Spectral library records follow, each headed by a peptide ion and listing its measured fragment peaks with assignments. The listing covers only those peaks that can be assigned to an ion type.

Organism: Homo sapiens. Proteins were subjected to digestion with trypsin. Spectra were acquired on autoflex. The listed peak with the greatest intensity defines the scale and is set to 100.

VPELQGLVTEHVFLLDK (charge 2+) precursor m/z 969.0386
Mz:299.170 int:37.7 ion:int(LQG)
Mz:326.169 int:39.1 ion:b3
Mz:439.261 int:24.0 ion:b4
Mz:468.242 int:38.2 ion:int(PELQ)
Mz:488.312 int:48.2 ion:y4
Mz:567.305 int:51.2 ion:b5
Mz:624.334 int:31.2 ion:b6
Mz:635.368 int:32.2 ion:y5
Mz:651.853 int:61.4 ion:b12^2
Mz:677.367 int:22.2 ion:y12-NH3^2
Mz:685.889 int:21.8 ion:y12^2
Mz:709.427 int:20.5 ion:a7
Mz:737.413 int:58.4 ion:b7
Mz:740.906 int:19.5 ion:y13-H2O^2
Mz:781.931 int:75.0 ion:b14^2
Mz:806.458 int:25.0 ion:y14^2
Mz:836.500 int:17.7 ion:b8
Mz:861.976 int:18.7 ion:y15-H2O^2
Mz:870.978 int:25.0 ion:y15^2
Mz:895.988 int:19.5 ion:b16^2
Mz:919.510 int:100.0 ion:y16^2
Mz:920.498 int:24.2 ion:b9-NH3
Mz:960.026 int:32.8 ion:prec-H2O^2
Mz:1000.540 int:18.7 ion:y8
Mz:1101.598 int:64.4 ion:y9
Confidence: 99%

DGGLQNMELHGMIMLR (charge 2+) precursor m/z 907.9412
Mz:343.154 int:18.3 ion:b4
Mz:419.240 int:44.1 ion:y3
Mz:471.215 int:37.6 ion:b5
Mz:532.323 int:33.2 ion:y4
Mz:568.230 int:15.6 ion:b6-NH3
Mz:585.255 int:21.4 ion:b6
Mz:716.292 int:14.8 ion:b7
Mz:720.392 int:89.0 ion:y6
Mz:728.335 int:12.5 ion:y12-NH3^2
Mz:736.854 int:42.6 ion:y12^2
Mz:821.928 int:13.8 ion:y14^2
Mz:828.331 int:22.2 ion:b8-NH3
Mz:850.418 int:24.6 ion:y15^2
Mz:850.923 int:33.0 ion:y15^2 iso1
Mz:857.443 int:90.7 ion:y7
Mz:898.928 int:43.0 ion:prec-H2O^2
Mz:899.427 int:100.0 ion:prec-NH3^2
Mz:970.524 int:44.4 ion:y8
Mz:1095.469 int:16.2 ion:b10
Mz:1099.573 int:40.1 ion:y9
Mz:1230.617 int:13.0 ion:y10
Confidence: 99%

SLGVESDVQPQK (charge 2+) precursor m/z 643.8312
Mz:201.125 int:10.5 ion:b2
Mz:226.116 int:17.5 ion:int(QP)
Mz:258.148 int:8.5 ion:b3
Mz:372.221 int:56.1 ion:y3
Mz:486.254 int:7.6 ion:b5
Mz:599.345 int:30.2 ion:y5
Mz:634.828 int:10.1 ion:prec-H2O^2
Mz:635.324 int:15.7 ion:prec-NH3^2
Mz:688.315 int:10.1 ion:b7
Mz:801.405 int:52.8 ion:y7
Mz:912.441 int:14.5 ion:y8-H2O
Mz:930.449 int:100.0 ion:y8
Mz:1029.521 int:9.9 ion:y9
Mz:1068.525 int:9.5 ion:y10-H2O
Mz:1086.543 int:70.7 ion:y10
Confidence: 99%

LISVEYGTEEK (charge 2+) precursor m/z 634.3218
Mz:199.177 int:3.9 ion:a2
Mz:296.198 int:6.9 ion:b3-H2O
Mz:314.206 int:8.2 ion:b3
Mz:405.190 int:4.3 ion:y3
Mz:506.234 int:5.0 ion:y4
Mz:563.261 int:11.1 ion:y5
Mz:577.780 int:6.7 ion:y10^2
Mz:625.312 int:5.9 ion:prec-H2O^2
Mz:705.374 int:4.0 ion:b6
Mz:708.316 int:7.4 ion:y6-H2O
Mz:726.325 int:44.5 ion:y6
Mz:837.361 int:15.0 ion:y7-H2O
Mz:855.369 int:40.6 ion:y7
Mz:954.432 int:20.2 ion:y8
Mz:1041.475 int:100.0 ion:y9
Confidence: 99%